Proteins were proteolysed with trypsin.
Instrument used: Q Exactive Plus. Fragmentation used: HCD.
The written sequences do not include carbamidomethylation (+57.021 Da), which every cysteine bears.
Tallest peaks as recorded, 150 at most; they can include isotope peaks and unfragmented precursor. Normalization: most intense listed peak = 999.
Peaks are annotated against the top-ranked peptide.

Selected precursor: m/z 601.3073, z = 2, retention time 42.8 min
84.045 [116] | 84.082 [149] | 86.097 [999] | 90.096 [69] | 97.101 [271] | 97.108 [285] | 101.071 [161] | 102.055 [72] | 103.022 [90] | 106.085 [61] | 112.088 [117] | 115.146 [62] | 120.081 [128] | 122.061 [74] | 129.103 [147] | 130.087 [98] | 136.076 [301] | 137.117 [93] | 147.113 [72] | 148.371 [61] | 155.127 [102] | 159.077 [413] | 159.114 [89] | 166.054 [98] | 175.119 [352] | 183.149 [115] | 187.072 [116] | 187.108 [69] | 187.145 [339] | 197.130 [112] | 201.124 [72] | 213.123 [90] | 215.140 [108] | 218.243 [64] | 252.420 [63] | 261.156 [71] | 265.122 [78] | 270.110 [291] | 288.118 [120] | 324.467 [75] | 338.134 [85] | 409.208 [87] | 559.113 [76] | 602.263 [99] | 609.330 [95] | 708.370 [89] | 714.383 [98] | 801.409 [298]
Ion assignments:
mz,ion
155.127,y_1
714.383,y_6
801.409,y_7
187.072,b_2
288.118,b_3
137.117,y_1-H2O
609.330,y_5-H2O
270.110,b_3-H2O
159.077,a_2
84.045,immonium E-H2O
86.097,immonium L/I
102.055,immonium E
What it could be:
  DATLSSETLEK[Label:13C(6)15N(2)] | 99%
Precursor error: +2.9 ppm; Explained intensity: 39%; Order not fixed by the main ion series: D1-A2, S6-E10